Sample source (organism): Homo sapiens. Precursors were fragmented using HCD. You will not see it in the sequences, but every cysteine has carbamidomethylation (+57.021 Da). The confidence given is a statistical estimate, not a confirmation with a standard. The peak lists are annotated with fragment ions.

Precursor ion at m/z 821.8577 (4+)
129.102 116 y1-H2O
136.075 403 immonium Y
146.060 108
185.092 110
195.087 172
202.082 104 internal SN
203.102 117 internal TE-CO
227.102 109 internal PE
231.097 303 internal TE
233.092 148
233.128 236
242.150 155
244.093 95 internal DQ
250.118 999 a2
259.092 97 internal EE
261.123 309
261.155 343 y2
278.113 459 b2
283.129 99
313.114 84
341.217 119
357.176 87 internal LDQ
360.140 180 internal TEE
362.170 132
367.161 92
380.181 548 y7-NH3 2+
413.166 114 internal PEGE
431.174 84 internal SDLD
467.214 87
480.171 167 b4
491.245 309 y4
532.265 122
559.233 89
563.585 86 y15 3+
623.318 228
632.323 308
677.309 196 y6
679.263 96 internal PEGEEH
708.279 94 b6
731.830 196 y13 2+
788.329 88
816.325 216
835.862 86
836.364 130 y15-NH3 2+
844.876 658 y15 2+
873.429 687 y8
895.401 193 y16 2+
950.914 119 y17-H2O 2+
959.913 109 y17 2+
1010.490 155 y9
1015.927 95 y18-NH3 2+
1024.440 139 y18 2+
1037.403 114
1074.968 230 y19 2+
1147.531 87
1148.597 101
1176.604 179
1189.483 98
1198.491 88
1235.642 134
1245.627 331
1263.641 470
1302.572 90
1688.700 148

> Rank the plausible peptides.
NYSDLDQSNVTEETPEGEEHHPVADTENK
Probability correct: 0.99

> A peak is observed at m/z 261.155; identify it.
That's y2 at m/z 261.155, in other words the last 2 residues (NK), charge 1+.

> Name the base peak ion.
The identity of the m/z 250.118 peak is a2: the first 2 residues (NY), charge 1+, minus CO.